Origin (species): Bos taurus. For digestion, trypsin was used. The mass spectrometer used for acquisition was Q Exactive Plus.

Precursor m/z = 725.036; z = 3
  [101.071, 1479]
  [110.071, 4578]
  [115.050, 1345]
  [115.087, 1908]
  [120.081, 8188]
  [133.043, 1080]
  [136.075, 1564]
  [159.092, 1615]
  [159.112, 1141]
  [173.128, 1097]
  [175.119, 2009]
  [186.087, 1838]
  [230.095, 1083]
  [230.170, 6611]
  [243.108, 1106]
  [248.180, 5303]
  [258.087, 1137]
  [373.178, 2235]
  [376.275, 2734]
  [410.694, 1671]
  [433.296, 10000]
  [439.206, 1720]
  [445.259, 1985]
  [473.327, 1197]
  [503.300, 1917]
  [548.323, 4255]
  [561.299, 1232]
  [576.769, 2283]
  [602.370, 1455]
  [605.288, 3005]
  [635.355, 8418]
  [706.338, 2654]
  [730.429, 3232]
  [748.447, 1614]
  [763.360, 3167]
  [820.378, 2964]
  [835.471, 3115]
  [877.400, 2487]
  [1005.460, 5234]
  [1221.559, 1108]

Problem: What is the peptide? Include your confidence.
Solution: [+229.1629]-SGAC[+57.0215]TGGGQFSVSLSN[+0.9840]GK[+229.1629] - 99%

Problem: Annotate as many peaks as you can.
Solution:
m/z 101.071: imm(Q)
m/z 115.050: internal GG
m/z 120.081: imm(F)
m/z 133.043: imm(C(cam))
m/z 186.087: internal GQ
m/z 230.170: intact tag
m/z 243.108: internal GGQ
m/z 376.275: y1
m/z 433.296: y2
m/z 445.259: b3
m/z 548.323: y3
m/z 605.288: b4
m/z 635.355: y4
m/z 706.338: b5
m/z 730.429: y5-H2O
m/z 763.360: b6
m/z 820.378: b7
m/z 835.471: y6
m/z 877.400: b8
m/z 1005.460: b9
m/z 1221.559: b11-H2O

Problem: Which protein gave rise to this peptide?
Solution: Complement factor I (CFI, A0A3Q1MIF4), residues 142 to 159.

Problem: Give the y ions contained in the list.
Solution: y1, y2, y3, y4 and y6.